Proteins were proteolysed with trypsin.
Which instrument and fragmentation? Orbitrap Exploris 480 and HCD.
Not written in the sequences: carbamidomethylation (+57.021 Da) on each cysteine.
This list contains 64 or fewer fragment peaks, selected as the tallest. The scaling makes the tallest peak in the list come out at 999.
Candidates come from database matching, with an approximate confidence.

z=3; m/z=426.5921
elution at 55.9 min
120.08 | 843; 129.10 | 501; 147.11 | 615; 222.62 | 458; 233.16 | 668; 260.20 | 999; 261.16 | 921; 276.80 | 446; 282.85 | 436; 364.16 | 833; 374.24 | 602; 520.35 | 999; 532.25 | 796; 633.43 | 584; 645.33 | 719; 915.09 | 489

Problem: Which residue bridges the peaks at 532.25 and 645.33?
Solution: The difference is 113.08, which corresponds to leucine or isoleucine (L/I), residue mass 113.08.

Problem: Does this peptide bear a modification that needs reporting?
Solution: No, none.

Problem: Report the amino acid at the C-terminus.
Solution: Residue: lysine (K).

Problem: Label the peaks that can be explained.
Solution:
mz,ion
147.11,y1 +K
260.20,y2 +L
520.35,y4 +FL
633.43,y5 +L
364.16,b3 +HPE
532.25,b5 +PA
645.33,b6 +L
129.10,y1-H2O
233.16,internal-LF-CO
261.16,internal-LF
120.08,imm. F

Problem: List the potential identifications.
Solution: HPEPALLFLLK [99%]

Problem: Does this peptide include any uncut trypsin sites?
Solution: No missed sites.

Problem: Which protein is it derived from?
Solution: MSP domain-containing protein (CELE_R05F9.9, Q21745), residues 92 to 102.

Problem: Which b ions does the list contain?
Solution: b3, b5 and b6.